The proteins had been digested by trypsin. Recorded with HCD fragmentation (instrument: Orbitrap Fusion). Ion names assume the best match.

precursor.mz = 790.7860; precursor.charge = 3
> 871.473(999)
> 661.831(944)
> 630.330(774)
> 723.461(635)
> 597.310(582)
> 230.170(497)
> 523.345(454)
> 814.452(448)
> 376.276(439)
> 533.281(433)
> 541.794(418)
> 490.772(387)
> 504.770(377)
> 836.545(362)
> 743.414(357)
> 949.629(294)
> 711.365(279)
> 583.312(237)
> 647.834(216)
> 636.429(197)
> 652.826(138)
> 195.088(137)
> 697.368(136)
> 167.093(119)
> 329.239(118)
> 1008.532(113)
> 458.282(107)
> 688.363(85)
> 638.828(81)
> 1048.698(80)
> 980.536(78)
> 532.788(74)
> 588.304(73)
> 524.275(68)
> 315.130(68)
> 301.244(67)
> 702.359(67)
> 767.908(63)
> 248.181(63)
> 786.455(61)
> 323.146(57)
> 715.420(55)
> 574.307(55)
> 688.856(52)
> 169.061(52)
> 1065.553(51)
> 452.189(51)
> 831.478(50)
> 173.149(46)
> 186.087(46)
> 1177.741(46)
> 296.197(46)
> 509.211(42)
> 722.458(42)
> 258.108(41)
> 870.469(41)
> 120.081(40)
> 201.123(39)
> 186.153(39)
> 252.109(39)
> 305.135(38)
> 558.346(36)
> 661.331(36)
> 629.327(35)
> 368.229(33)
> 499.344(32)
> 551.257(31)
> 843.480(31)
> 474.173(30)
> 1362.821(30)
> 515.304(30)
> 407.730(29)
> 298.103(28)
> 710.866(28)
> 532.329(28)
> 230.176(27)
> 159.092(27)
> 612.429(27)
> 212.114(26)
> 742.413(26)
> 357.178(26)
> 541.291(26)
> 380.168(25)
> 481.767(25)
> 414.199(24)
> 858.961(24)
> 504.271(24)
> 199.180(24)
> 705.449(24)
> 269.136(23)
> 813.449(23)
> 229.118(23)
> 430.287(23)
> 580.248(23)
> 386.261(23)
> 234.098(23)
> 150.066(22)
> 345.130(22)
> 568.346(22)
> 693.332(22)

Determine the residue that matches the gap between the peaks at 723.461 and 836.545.
That is a gap of 113.084, so it matches leucine or isoleucine (L/I) (residue mass 113.084).

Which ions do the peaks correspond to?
[(376.276, "y1 +K[TMT6plex]"), (523.345, "y2 +F"), (636.429, "y3 +L"), (723.461, "y4 +S"), (836.545, "y5 +I"), (949.629, "y6 +L"), (1048.698, "y7 +V"), (1177.741, "y8 +E"), (1362.821, "y10 +GQ"), (329.239, "b1 +[TMT6plex]-V"), (458.282, "b2 +E"), (515.304, "b3 +G"), (630.330, "b4 +D"), (743.414, "b5 +L"), (814.452, "b6 +A"), (871.473, "b7 +G"), (1008.532, "b8 +H"), (504.770, "b8 2+"), (1065.553, "b9 +G"), (533.281, "b9 2+"), (597.310, "b10 2+ +Q"), (661.831, "b11 2+ +E"), (711.365, "b12 2+ +V"), (767.908, "b13 2+ +L"), (705.449, "y4-H2O"), (524.275, "b9-H2O 2+"), (588.304, "b10-H2O 2+"), (652.826, "b11-H2O 2+"), (702.359, "b12-H2O 2+"), (858.961, "b15-H2O 2+"), (301.244, "a1"), (430.287, "a2"), (715.420, "a5"), (786.455, "a6"), (843.480, "a7"), (980.536, "a8"), (167.093, "GH-CO internal"), (186.087, "GQ internal"), (195.088, "GH internal"), (201.123, "IS internal"), (229.118, "DL internal"), (252.109, "GHG internal"), (258.108, "QE internal"), (315.130, "GQE internal"), (323.146, "HGQ internal"), (357.178, "QEV internal"), (380.168, "GHGQ internal"), (414.199, "GQEV internal"), (452.189, "HGQE internal"), (120.081, "F immonium"), (230.170, "tag ion")]

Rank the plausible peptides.
[TMT6plex]-VEGDLAGHGQEVLISLFK[TMT6plex] [0.99]

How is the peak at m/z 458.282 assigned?
That's b2 at m/z 458.282, in other words the first 2 residues (VE), charge 1+.